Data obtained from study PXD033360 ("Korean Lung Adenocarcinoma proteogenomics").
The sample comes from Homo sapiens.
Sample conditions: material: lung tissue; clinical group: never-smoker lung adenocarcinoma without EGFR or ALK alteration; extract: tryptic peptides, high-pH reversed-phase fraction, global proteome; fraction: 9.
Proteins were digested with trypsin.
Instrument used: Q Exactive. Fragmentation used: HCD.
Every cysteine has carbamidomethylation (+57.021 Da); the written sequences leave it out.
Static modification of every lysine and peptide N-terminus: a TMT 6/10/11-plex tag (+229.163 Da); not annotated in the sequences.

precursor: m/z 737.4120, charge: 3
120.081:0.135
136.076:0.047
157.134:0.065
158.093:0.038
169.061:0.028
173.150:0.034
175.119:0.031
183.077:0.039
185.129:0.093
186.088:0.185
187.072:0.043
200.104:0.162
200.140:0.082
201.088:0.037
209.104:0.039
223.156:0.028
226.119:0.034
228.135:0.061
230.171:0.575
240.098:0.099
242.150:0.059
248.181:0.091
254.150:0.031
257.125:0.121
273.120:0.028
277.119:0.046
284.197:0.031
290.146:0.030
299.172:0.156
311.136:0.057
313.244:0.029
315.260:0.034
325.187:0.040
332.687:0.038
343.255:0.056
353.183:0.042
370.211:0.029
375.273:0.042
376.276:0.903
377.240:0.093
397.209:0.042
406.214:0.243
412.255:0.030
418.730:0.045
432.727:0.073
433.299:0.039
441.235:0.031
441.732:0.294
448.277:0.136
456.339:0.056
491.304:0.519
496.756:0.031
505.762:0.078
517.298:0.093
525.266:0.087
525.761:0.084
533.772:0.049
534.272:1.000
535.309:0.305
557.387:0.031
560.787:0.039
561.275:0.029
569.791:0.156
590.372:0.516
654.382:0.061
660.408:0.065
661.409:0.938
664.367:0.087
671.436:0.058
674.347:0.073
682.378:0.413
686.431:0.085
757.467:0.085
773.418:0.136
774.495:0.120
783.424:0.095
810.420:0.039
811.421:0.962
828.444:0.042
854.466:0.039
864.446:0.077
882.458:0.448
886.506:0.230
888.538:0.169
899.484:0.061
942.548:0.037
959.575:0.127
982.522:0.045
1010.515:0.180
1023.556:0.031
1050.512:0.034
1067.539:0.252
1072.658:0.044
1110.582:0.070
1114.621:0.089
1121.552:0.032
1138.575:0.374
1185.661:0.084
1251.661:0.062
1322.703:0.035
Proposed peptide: FASFEAQGALANIAVDK (99%)
Modifications: only the fixed ones
Theoretical neutral mass: 2209.2149 Da
Precursor mass error: -0.3 ppm
Matched intensity: 68%
Backbone bonds with an ion: 16 of 16
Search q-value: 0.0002
Peak labels: Imm-F (120.081), internal AL-CO (157.134), internal QG-CO (158.093), internal EA-H2O (183.077), internal AL (185.129), internal QG (186.088), internal AQ (200.104), internal NI-CO (200.140), internal EA (201.088), internal NI (228.135), cleaved tag (230.171), internal GAL (242.150), internal AQG (257.125), internal FE (277.119), internal IAV (284.197), internal LAN (299.172), internal QGAL (370.211), y1 (376.276), b1 (377.240), internal LANI (412.255), b2 (448.277), y2 (491.304), b3-H2O (517.298), b3 (535.309), y3 (590.372), a4 (654.382), y4 (661.409), b4-H2O (664.367), b4 (682.378), y5-NH3 (757.467), y5 (774.495), a5 (783.424), b5 (811.421), a6 (854.466), b6-H2O (864.446), b6 (882.458), y6 (888.538), y7-NH3 (942.548), y7 (959.575), a7 (982.522), b7 (1010.515), b8-NH3 (1050.512), b8 (1067.539), y8 (1072.658), a9 (1110.582), b9-NH3 (1121.552), b9 (1138.575), b10 (1251.661), b11 (1322.703)